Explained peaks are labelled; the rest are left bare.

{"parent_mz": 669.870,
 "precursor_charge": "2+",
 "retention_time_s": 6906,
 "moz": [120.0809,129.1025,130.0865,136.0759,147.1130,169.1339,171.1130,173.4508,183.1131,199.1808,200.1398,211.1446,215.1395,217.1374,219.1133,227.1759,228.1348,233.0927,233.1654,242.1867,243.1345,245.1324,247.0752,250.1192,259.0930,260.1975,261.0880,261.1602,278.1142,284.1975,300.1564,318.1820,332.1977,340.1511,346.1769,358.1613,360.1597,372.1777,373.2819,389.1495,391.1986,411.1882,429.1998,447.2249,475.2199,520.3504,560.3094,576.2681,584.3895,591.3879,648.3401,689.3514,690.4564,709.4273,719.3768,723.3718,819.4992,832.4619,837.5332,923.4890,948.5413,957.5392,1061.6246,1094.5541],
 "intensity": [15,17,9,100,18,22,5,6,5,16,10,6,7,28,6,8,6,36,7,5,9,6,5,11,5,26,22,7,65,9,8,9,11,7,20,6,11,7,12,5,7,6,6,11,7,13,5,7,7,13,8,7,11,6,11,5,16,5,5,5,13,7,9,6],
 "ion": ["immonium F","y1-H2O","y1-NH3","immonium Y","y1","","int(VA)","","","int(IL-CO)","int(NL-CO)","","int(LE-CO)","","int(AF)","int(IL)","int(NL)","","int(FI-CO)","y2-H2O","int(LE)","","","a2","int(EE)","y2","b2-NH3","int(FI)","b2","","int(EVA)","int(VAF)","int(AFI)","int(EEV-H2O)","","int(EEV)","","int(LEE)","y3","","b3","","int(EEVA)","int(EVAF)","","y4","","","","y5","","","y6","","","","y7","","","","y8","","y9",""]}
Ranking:
1) YNLEEVAFILK (near certain)
Formula: C64H99N13O18
Theoretical neutral mass: 1337.7231 Da
Matched intensity: 67%
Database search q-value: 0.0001
Protein: Choline/ethanolamine kinase (HMPREF0397_0551, D5RBG6)
Position in protein: 343-353
Species: Fusobacterium nucleatum
Neutral mass: 1337.725 Da
Order not shown by the fragments: Y1-N2

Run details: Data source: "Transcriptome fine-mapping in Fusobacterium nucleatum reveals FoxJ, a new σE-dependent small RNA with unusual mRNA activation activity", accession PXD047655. The sample comes from Fusobacterium nucleatum subsp. nucleatum ATCC 23726. The sample: strain: ATCC 23726; material: cells; genome: NZ_CP028109.1. Digestion protease: trypsin. The mass spectrometer used was Orbitrap Fusion, with HCD as the fragmentation method.